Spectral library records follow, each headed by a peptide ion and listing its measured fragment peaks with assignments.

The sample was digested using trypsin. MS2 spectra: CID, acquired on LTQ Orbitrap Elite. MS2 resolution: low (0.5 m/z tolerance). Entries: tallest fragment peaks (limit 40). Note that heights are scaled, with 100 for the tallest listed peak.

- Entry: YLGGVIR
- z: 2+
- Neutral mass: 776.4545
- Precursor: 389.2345
    (136.09,10)
    (249.19,51) = a2+
    (250.20,1)
    (277.15,31) = b2+
    (288.24,2) = y2+
    (334.20,2) = b3+
    (444.33,3) = y4+
    (501.37,100) = y5+
    (502.36,3) = y5+ M+1
    (614.44,4) = y6+
How sure: almost certain